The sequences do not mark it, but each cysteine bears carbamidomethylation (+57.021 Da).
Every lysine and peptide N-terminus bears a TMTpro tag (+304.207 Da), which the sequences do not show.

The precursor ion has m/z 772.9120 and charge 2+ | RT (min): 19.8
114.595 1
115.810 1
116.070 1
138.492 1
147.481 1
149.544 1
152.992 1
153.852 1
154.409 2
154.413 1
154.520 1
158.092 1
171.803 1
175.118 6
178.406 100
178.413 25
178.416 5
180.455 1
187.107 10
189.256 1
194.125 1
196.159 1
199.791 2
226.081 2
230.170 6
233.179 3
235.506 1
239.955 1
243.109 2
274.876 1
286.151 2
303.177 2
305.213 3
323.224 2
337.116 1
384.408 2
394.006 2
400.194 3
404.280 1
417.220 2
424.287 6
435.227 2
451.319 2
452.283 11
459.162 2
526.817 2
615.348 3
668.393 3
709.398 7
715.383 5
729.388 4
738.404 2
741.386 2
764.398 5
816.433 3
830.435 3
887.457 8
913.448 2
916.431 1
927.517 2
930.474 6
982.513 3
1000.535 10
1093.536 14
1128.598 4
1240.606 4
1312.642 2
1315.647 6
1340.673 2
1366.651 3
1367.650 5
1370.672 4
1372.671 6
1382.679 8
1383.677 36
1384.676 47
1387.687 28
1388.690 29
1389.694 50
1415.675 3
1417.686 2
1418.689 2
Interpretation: FYNTGLQNQR
Match probability: 0.99
Close rivals: none found
PTMs: only the fixed ones | Molecular formula: C62[13C]7H106N18[15N]2O20 | Bond coverage: 9 of 9 | Species: Homo sapiens | Neutral mass: 1543.809 Da | Peptide ends: one end was not made by the enzyme
Peak labels: 158.09 [y1-NH3]; 175.12 [y1]; 286.15 [y2-NH3]; 303.18 [y2]; 305.21 [intact tag]; 400.19 [y3-NH3]; 417.22 [y3]; 424.29 [a1]; 452.28 [b1]; 615.35 [b2]; 715.38 [y6]; 729.39 [b3]; 764.40 [parent-NH3 2+]; 816.43 [y7]; 830.44 [b4]; 887.46 [b5]; 913.45 [y8-NH3]; 930.47 [y8]; 1000.54 [b6]; 1093.54 [y9]; 1128.60 [b7]

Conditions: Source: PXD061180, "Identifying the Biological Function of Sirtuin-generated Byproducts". The biological source of the sample is Homo sapiens. Sample details: strain: HCT116; material: cell lysate; extract: soluble fraction after 48-58 °C heat gradient; multiplexed treatments: water control, O-acetyl-ADP-ribose, ADP-ribose, nicotinamide, NAD, AMP (1 mM each). The peptides come from proteins digested with trypsin. How were the spectra acquired? On Orbitrap Fusion Lumos, using HCD.